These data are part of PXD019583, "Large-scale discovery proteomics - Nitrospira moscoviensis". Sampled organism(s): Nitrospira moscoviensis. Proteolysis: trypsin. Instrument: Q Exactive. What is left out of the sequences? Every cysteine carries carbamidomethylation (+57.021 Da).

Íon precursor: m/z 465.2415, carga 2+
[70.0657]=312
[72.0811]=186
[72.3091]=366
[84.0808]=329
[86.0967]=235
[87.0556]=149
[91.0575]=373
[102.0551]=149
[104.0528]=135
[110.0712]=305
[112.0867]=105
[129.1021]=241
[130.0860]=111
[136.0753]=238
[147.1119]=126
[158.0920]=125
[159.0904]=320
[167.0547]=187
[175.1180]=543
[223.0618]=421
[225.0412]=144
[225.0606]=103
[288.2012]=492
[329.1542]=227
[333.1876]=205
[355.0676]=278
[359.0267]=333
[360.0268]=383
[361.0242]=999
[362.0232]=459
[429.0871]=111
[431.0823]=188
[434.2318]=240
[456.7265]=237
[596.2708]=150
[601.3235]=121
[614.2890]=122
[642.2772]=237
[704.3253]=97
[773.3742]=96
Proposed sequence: RGDSPELR 99%
Chemical formula: C37H64N14O14
Calculated mass: 928.4726 Da
Mass error: -4.5 ppm
Intensity explained: 29%
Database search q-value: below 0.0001
Protein match: Cobalt-precorrin-3B C(17)-methyltransferase (cbiH, A0A0K2GAP9)
Position in protein: 107-114
Taxon: Nitrospira moscoviensis
Stretches of unproven order: G2-D3, S4-E6
Fragment ions:
* 70.0657 = imm P
* 86.0967 = imm L/I
* 102.0551 = imm E
* 112.0867 = imm R-NH3
* 158.0920 = y1-NH3
* 175.1180 = y1
* 288.2012 = y2
* 329.1542 = b3
* 456.7265 = parent-NH3 2+
* 601.3235 = y5
* 614.2890 = a6
* 642.2772 = b6
* 773.3742 = y7